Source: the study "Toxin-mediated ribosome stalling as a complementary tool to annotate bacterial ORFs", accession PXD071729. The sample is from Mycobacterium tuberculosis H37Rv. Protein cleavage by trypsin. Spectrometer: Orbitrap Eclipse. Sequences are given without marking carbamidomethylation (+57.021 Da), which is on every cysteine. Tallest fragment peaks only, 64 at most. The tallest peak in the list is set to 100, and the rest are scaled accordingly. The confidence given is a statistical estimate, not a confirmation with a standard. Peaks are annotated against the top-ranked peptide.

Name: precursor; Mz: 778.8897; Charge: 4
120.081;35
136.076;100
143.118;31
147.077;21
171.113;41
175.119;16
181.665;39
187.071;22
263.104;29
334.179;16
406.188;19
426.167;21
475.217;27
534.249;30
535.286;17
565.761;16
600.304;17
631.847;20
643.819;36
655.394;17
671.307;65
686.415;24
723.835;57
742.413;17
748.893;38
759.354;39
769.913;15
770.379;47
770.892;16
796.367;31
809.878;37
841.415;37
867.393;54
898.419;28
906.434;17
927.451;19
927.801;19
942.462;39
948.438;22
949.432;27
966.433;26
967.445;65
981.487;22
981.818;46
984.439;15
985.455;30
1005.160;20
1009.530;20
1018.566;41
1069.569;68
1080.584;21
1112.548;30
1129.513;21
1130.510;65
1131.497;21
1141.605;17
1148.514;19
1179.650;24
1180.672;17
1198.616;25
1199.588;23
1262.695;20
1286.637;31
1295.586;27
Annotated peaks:
136.076  immonium Y
143.118  a2
171.113  b2
175.119  y1
334.179  b3
406.188  y3
534.249  y4
600.304  y11 2+
631.847  b13-H2O 2+
643.819  y12 2+
671.307  y5
723.835  y13 2+
759.354  y14 2+
770.379  y6
809.878  y15 2+
841.415  y7
867.393  y16 2+
942.462  y8
967.445  y18 2+
981.487  y28 3+
981.818  y28 3+ 13C
1005.160  y29 3+
1009.530  b10
1080.584  b11
1112.548  y10
1179.650  b12
1199.588  y11
1262.695  b13-H2O
1286.637  y12
Proposed peptide: VAYTLGLHGPAVTVDTACSSGLTAVHQACR (prob. 99%)
Mods: only the fixed ones; Bonds covered: 20 of 29; Organism: Mycobacterium tuberculosis; Neutral mass: 3111.530 Da